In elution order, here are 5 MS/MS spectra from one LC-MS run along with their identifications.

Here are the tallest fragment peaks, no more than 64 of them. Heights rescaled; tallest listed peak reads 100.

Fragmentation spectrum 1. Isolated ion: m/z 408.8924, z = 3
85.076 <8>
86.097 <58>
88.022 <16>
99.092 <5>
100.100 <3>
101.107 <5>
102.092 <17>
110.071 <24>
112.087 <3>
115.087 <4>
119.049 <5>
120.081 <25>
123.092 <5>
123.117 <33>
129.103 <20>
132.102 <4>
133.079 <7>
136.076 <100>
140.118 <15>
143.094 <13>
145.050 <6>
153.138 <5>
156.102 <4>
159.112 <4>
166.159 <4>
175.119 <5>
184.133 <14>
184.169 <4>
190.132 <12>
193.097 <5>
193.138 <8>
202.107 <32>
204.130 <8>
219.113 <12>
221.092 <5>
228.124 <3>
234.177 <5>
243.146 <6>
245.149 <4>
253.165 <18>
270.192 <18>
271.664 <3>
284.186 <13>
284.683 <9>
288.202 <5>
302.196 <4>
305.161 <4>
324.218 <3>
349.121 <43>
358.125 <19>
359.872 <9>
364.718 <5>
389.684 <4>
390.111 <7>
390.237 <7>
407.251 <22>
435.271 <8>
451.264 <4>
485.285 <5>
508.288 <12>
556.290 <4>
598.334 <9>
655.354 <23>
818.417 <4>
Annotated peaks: 435.271 [y3+]; 598.334 [y4+]; 655.354 [y5+]; 818.417 [y6+]; 556.290 [y8++]; 270.192 [b2+]; 407.251 [b3+]; 204.130 [b3++]; 305.161 [y2-NH3+]; 253.165 [b2-NH3+]; 193.097 [internal-YG-CO]; 221.092 [internal-YG]; 86.097 [imm L/I]; 110.071 [imm H]; 112.087 [imm R-NH3]; 120.081 [imm F]; 136.076 [imm Y]
Putative IDs:
- LRHYGYLRF, 98%
Bonds covered: 6 of 8
Protein: Sorting nexin-17 (SNX17, Q15036)
Position in protein: 266-274
Organism: Homo sapiens

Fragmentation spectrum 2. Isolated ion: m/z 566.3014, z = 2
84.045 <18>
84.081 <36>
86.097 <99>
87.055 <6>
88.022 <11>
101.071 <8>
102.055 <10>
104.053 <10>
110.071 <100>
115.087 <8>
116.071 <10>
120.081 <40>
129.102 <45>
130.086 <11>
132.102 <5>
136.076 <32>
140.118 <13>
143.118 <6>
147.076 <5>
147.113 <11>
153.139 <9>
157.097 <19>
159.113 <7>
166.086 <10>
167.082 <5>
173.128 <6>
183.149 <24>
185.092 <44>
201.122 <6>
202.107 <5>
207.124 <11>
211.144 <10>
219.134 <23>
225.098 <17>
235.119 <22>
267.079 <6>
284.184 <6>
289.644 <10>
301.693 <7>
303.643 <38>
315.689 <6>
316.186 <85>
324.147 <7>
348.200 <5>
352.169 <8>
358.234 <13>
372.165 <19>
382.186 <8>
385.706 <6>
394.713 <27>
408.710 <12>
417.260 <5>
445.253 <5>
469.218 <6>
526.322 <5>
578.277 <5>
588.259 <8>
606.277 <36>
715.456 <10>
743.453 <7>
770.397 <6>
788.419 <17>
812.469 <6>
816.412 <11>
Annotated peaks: 132.102 [y1+]; 219.134 [y2+]; 316.186 [y3+]; 526.322 [y5+]; 225.098 [b2+]; 372.165 [b3+]; 469.218 [b4+]; 606.277 [b5+]; 303.643 [b5++]; 352.169 [b6++]; 816.412 [b7+]; 408.710 [b7++]; 201.122 [y2-H2O+]; 445.253 [y8-H2O++]; 788.419 [a7+]; 157.097 [internal-PS-CO]; 167.082 [internal-PS-H2O]; 183.149 [internal-PL-CO]; 185.092 [internal-PS]; 207.124 [internal-PH-CO]; 211.144 [internal-PL]; 235.119 [internal-PH]; 348.200 [internal-HPL]; 382.186 [internal-FPH]; 86.097 [imm L/I]; 110.071 [imm H]; 120.081 [imm F]
Putative IDs:
- HSFPHPLPSL, 98%
Bonds covered: 8 of 9
Protein: Splicing factor 1 (SF1, Q15637)
Position in protein: 395-404
Organism: Homo sapiens

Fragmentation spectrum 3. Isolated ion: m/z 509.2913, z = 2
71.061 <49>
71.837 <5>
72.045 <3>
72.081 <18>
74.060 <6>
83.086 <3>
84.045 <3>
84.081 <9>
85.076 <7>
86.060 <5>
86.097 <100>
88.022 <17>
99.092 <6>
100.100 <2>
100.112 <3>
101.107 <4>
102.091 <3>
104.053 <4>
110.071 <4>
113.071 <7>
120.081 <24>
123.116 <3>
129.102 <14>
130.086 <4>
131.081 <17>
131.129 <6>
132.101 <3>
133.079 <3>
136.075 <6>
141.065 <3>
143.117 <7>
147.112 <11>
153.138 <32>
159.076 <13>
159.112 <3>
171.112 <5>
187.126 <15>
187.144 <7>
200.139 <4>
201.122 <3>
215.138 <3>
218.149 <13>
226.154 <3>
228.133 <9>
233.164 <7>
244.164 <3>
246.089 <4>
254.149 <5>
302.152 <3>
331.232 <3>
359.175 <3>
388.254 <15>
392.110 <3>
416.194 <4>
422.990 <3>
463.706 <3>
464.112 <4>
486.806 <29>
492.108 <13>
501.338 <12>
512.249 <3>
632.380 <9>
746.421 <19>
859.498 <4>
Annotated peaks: 147.112 [y1+]; 218.149 [y2+]; 331.232 [y3+]; 388.254 [y4+]; 501.338 [y5+]; 632.380 [y6+]; 746.421 [y7+]; 859.498 [y8+]; 159.076 [b2+]; 129.102 [y1-H2O+]; 130.086 [y1-NH3+]; 200.139 [y2-H2O+]; 201.122 [y2-NH3+]; 141.065 [b2-H2O+]; 254.149 [b3-H2O+]; 131.081 [a2+]; 244.164 [a3+]; 302.152 [internal-MLG]; 359.175 [internal-LNM]; 416.194 [internal-NMLG]; 74.060 [imm T]; 84.081 [imm K-NH3]; 86.097 [imm L/I]; 101.107 [imm K]; 104.053 [imm M]
Putative IDs:
- GTLNMLGLAK, 99%
Bonds covered: 8 of 9
Protein: UDP-glucuronic acid decarboxylase 1 (UXS1, Q8NBZ7)
Position in protein: 182-191
Organism: Homo sapiens

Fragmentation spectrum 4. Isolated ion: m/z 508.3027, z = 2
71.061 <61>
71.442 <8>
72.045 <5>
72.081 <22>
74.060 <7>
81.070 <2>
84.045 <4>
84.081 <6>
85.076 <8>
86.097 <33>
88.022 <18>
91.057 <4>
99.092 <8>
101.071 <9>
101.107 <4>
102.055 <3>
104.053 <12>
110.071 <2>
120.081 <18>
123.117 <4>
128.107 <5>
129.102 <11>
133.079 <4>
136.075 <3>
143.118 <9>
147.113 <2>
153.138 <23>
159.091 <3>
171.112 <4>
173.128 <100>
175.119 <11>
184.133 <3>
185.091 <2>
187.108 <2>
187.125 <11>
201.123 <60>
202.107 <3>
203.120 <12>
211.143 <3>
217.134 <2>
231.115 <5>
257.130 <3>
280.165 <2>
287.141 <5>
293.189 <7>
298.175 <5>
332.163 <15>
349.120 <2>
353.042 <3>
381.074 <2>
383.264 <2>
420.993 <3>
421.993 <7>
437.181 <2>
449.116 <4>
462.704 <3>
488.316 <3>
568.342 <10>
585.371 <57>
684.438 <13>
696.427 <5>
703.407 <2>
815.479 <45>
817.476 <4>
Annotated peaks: 175.119 [y1+]; 488.316 [y4+]; 585.371 [y5+]; 293.189 [y5++]; 684.438 [y6+]; 815.479 [y7+]; 201.123 [b2+]; 332.163 [b3+]; 568.342 [y5-NH3+]; 74.060 [a1+]; 173.128 [a2+]; 185.091 [internal-PS]; 203.120 [internal-VM-CO]; 231.115 [internal-VM]; 280.165 [internal-PSL-H2O]; 298.175 [internal-PSL]; 72.081 [imm V]; 86.097 [imm L/I]; 104.053 [imm M]
Putative IDs:
- TVMVPSLLR, 99%
Bonds covered: 5 of 8
Protein: Mid1-interacting protein 1 (MID1IP1, Q9NPA3)
Position in protein: 31-39
Organism: Homo sapiens

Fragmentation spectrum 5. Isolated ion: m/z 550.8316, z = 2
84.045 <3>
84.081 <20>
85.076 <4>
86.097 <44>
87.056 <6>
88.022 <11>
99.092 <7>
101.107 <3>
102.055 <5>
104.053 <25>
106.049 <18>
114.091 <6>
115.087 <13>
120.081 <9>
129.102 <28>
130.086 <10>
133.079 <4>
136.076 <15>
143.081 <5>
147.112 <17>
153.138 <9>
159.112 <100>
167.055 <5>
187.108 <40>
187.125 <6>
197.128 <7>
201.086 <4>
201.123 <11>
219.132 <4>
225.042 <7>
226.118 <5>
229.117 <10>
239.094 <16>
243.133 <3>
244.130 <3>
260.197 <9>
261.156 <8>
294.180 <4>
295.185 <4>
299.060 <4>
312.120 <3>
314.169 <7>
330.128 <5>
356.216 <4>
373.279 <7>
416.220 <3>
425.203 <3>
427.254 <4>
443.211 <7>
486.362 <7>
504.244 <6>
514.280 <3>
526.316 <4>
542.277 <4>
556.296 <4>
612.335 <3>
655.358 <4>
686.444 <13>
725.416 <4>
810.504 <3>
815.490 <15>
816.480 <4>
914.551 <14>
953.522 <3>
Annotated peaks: 147.112 [y1+]; 260.197 [y2+]; 373.279 [y3+]; 486.362 [y4+]; 686.444 [y6+]; 815.490 [y7+]; 914.551 [y8+]; 187.108 [b2+]; 129.102 [y1-H2O+]; 130.086 [y1-NH3+]; 159.112 [a2+]; 201.086 [internal-EA]; 201.123 [internal-VE-CO]; 229.117 [internal-VE]; 243.133 [internal-EL]; 312.120 [internal-EAE-H2O]; 314.169 [internal-AEL]; 330.128 [internal-EAE]; 356.216 [internal-ELL]; 427.254 [internal-AELL]; 443.211 [internal-EAEL]; 84.045 [imm E-H2O]; 84.081 [imm K-NH3]; 86.097 [imm L/I]; 101.107 [imm K]; 102.055 [imm E]
Putative IDs:
- SVVEAELLLK, 99%
Bonds covered: 7 of 9

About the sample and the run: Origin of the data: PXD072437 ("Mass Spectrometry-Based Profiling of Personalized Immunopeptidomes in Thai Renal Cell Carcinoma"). The analysed material came from Homo sapiens. The sample: material: kidney tumour tissue; clinical group: renal cell carcinoma; extract: HLA class I immunopeptides (W6/32 immunoprecipitation); fraction: 5. Was there a digestion step? No, the peptides were measured without protease treatment. The data come from Q Exactive HF.